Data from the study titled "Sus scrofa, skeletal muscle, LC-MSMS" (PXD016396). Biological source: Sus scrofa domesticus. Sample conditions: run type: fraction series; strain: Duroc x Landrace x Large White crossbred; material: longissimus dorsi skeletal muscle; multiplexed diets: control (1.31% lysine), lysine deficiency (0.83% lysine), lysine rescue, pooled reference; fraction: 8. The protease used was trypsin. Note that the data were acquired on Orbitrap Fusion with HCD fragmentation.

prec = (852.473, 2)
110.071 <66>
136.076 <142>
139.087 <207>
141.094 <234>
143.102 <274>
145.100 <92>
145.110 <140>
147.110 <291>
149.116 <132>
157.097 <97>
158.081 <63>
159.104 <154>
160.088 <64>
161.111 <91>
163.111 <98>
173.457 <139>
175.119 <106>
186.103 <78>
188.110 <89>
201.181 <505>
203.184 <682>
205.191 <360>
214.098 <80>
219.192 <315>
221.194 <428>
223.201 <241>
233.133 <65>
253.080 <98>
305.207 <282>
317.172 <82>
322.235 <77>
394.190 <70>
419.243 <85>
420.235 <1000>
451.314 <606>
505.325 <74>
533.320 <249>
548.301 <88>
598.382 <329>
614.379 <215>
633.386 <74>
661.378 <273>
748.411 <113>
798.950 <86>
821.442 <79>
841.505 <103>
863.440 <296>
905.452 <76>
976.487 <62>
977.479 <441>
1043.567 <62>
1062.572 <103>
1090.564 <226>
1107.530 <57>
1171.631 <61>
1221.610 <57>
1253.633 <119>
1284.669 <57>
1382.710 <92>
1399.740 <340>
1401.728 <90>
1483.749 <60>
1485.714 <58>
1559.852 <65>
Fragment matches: 451.314: y(1), 614.379: y(2), 841.505: y(4), 1043.567: y(6), 1171.631: y(7), 420.235: b(1), 533.320: b(2), 661.378: b(3), 748.411: b(4), 863.440: b(5), 977.479: b(6), 1090.564: b(7), 1253.633: b(8), 505.325: a(2), 633.386: a(3), 1062.572: a(7), 136.076: immonium Y
Candidates, best first:
1. [+304.2054]-DLQSDNLYK[+304.2054] (tentative)
2. [+304.2054]-DLQSDNIYK[+304.2054] (tentative)
I/L variants: identical fragment masses.
Precursor neutral mass: 1702.931 Da